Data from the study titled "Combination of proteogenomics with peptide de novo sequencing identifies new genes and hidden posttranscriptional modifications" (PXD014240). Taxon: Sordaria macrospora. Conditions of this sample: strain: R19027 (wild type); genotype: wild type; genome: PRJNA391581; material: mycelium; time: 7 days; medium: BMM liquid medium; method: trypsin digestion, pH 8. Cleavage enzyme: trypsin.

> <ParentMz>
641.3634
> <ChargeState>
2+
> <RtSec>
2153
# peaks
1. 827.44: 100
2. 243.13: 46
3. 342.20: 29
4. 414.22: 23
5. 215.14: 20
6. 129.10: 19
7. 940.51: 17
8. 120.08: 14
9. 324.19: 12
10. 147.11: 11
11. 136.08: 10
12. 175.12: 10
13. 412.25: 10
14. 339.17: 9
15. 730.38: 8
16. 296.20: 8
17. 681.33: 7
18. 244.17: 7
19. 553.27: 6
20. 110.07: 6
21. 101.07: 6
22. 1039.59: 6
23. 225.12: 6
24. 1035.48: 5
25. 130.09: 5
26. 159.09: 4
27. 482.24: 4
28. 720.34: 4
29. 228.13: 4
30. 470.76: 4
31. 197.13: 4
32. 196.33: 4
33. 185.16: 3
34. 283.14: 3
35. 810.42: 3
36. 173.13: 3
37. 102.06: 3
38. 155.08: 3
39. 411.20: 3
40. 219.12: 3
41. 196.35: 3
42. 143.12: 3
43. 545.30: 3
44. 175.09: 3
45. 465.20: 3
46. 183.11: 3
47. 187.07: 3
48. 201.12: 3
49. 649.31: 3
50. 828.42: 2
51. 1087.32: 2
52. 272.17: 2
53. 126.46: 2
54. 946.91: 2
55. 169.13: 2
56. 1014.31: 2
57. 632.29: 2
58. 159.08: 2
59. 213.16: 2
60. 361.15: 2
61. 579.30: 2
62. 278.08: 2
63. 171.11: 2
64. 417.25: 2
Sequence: ELVLPGQQAAQK 99%
PTMs: none
Calculated mass: 1280.7089 Da
Precursor mass error: +2.6 ppm
Explained intensity: 67%
Bond coverage: 7 of 11
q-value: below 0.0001
Order taken from the database: E1-L2, G6-Q7, A9-Q11
Annotation: 147.11 -> y1; 417.25 -> y4; 545.30 -> y5; 730.38 -> y7; 827.44 -> y8; 414.22 -> y8++; 940.51 -> y9; 470.76 -> y9++; 1039.59 -> y10; 243.13 -> b2; 342.20 -> b3; 129.10 -> y1-H2O; 130.09 -> y1-NH3; 810.42 -> y8-NH3; 225.12 -> b2-H2O; 324.19 -> b3-H2O; 102.06 -> a1; 215.14 -> a2; 155.08 -> PG internal; 185.16 -> LV-CO internal; 213.16 -> LV internal; 283.14 -> PGQ internal; 411.20 -> PGQQ internal; 553.27 -> PGQQAA internal; 101.07 -> imm(Q)